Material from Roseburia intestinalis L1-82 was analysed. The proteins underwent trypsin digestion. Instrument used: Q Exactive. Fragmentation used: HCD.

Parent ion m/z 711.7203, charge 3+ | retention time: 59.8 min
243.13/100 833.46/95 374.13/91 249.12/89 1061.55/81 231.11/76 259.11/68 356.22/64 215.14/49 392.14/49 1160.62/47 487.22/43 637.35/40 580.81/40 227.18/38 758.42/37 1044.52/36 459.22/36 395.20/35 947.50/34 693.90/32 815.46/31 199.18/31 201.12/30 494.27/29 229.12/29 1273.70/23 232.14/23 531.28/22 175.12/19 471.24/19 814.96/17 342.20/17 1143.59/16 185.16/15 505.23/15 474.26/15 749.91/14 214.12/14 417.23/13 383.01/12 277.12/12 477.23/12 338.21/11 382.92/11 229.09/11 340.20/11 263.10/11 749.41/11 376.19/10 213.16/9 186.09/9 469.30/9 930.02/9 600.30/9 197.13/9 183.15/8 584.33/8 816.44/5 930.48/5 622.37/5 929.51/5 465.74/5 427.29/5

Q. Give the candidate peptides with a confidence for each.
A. EFDLLELLVNNPNKVYGR
Reliability: near certain
Next best: n/a

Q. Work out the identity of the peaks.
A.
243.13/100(internal LE) 833.46/95(y7+) 374.13/91(b3-H2O+) 249.12/89(a2+) 1061.55/81(y9+) 231.11/76(unknown) 259.11/68(b2-H2O+) 356.22/64(internal LLE) 215.14/49(internal LE-CO) 392.14/49(b3+) 1160.62/47(y10+) 487.22/43(b4-H2O+) 637.35/40(y11++) 580.81/40(y10++) 227.18/38(internal LL) 758.42/37(y13++) 1044.52/36(y9-NH3+) 459.22/36(unknown) 395.20/35(y3+) 947.50/34(y8+) 693.90/32(y12++) 815.46/31(y14++ M+1) 199.18/31(internal LL-CO) 201.12/30(internal DL-CO) 494.27/29(y4+) 229.12/29(internal DL) 1273.70/23(y11+) 232.14/23(y2+) 531.28/22(y9++) 175.12/19(y1+) 471.24/19(internal DLLE) 814.96/17(y14++) 342.20/17(internal DLL) 1143.59/16(y10-NH3+) 185.16/15(internal LV-CO) 505.23/15(b4+) 474.26/15(y8++) 749.91/14(y13-NH3++) 214.12/14(internal VN) 417.23/13(y7++) 383.01/12(unknown) 277.12/12(b2+) 477.23/12(a4+) 338.21/11(internal LLE-H2O) 382.92/11(unknown) 229.09/11(internal NN) 340.20/11(internal PNK) 263.10/11(internal FD) 749.41/11(y13-H2O++) 376.19/10(internal FDL) 213.16/9(internal LV) 186.09/9(unknown) 469.30/9(internal LLEL) 930.02/9(unknown) 600.30/9(b5-H2O+) 197.13/9(unknown) 183.15/8(unknown) 584.33/8(unknown) 816.44/5(y7-NH3+) 930.48/5(y8-NH3+) 622.37/5(y5+) 929.51/5(unknown) 465.74/5(y8-NH3++) 427.29/5(unknown)